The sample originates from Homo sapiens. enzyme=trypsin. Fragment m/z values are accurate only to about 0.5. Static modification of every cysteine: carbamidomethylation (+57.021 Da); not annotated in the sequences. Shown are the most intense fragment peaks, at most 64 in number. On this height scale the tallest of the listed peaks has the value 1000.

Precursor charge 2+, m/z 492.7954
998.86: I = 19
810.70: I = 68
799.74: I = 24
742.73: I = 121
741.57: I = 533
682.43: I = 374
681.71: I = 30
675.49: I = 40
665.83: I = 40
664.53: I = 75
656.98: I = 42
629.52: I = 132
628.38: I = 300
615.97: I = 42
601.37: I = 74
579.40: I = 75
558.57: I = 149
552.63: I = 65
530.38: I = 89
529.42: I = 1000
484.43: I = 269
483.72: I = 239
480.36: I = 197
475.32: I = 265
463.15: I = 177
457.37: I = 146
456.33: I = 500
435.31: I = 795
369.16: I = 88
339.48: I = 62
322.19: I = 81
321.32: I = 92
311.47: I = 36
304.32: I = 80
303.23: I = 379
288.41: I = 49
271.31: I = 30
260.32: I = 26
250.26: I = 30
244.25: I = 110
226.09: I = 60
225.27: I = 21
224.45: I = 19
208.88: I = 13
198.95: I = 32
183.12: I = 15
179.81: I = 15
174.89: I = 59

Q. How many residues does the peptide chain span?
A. Peptide length = 8 residues.

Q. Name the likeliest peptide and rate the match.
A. DKLVPEKR
Confidence: near certain

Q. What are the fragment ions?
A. 303.23 -> y2 +KR, 529.42 -> y4 +PE, 628.38 -> y5 +V, 741.57 -> y6 +L, 435.31 -> y7^2 +K, 244.25 -> b2 +DK, 456.33 -> b4 +LV, 682.43 -> b6 +PE, 810.70 -> b7 +K, 226.09 -> b2-18, 664.53 -> b6-18, 483.72 -> parent-18^2, 457.37 -> b4 isotope, 530.38 -> y4 isotope, 629.52 -> y5 isotope, 742.73 -> y6 isotope

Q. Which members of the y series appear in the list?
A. y2, y4, y5, y6 and y7.

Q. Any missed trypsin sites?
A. n = 2; after K2 and K7.

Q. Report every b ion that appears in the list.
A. b2, b4, b6 and b7.